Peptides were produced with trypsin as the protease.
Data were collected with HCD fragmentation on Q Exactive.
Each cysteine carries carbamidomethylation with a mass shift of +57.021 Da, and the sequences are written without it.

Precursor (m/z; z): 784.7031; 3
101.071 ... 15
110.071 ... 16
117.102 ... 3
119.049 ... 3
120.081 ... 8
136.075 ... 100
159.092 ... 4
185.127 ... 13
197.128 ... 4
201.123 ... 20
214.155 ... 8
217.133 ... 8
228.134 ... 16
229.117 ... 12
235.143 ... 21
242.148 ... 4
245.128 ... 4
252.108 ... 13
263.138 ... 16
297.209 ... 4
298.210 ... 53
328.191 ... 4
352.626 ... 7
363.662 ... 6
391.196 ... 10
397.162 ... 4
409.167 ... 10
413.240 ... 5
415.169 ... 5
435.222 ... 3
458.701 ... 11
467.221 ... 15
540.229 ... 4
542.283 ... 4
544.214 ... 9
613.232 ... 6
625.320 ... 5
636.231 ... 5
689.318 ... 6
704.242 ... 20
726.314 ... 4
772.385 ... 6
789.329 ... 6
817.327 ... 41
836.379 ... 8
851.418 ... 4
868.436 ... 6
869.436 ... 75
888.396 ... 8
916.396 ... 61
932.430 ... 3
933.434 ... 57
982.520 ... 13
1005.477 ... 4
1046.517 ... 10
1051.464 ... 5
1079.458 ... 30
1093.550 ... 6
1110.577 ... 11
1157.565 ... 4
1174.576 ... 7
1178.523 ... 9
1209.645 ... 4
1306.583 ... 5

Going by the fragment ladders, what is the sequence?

At charge 3+, a precursor m/z of 784.7031 gives a neutral mass of 2351.087 Da.

In the y series, reading runs from the C-terminus and begins at water plus a proton (19.018):
y1 185.127: +166.109 = R(+10.01)
y2 298.210: +113.083 = L/I
y3 413.240: +115.030 = D
y4 542.283: +129.043 = E
y5 689.318: +147.035 = M(+15.99)
y6 836.379: +147.061 = F
y7 933.434: +97.055 = P
y8 1046.517: +113.083 = L/I
y9 1174.576: +128.059 = Q
Spacing between the final y ion and MH+: 1177.52 = residues left unassigned

b fragments, read from the N-terminus, starting with one proton (1.007):
b2 252.108: +251.101 = a gap, perhaps H + N
b3 415.169: +163.061 = Y
b4 544.214: +129.045 = E
b5 704.242: +160.028 = C(+57.02)
b6 817.327: +113.085 = L/I
b7 916.396: +99.069 = V
b8 1079.458: +163.062 = Y
b9 1178.523: +99.065 = V
b10 1306.583: +128.060 = Q

Putting the steps together: <251.101>YECLVYVQLPFM[Oxidation]EDLR[Label:13C(6)15N(4)]. This is not a full sequence. Each L may be isoleucine.

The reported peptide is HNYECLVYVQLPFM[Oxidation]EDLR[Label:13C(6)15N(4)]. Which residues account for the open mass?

251.101 Da is HN, whose residues add up to 251.102.
Peptide mass: 2351.095 Da (calculated).

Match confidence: almost certain
Matched peaks:
m/z 101.071: Q immonium
m/z 110.071: H immonium
m/z 120.081: F immonium
m/z 136.075: Y immonium
m/z 185.127: y1
m/z 201.123: int DL-CO
m/z 214.155: int QL-CO
m/z 217.133: int PF-CO
m/z 228.134: int VQ
m/z 229.117: int DL
m/z 235.143: int VY-CO
m/z 242.148: int QL
m/z 245.128: int PF
m/z 252.108: b2
m/z 263.138: int VY
m/z 298.210: y2
m/z 352.626: b5++
m/z 391.196: int YVQ
m/z 397.162: b3-H2O
m/z 409.167: b6++
m/z 413.240: y3
m/z 415.169: b3
m/z 435.222: y7-CH4SO++
m/z 458.701: b7++
m/z 467.221: y7++
m/z 540.229: b8++
m/z 542.283: y4
m/z 544.214: b4
m/z 625.320: y5-CH4SO
m/z 636.231: int PFM[Oxidation]ED
m/z 689.318: y5
m/z 704.242: b5
m/z 772.385: y6-CH4SO
m/z 789.329: a6
m/z 817.327: b6
m/z 836.379: y6
m/z 869.436: y7-CH4SO
m/z 888.396: a7
m/z 916.396: b7
m/z 933.434: y7
m/z 982.520: y8-CH4SO
m/z 1046.517: y8
m/z 1051.464: a8
m/z 1079.458: b8
m/z 1110.577: y9-CH4SO
m/z 1174.576: y9
m/z 1178.523: b9
m/z 1209.645: y10-CH4SO
m/z 1306.583: b10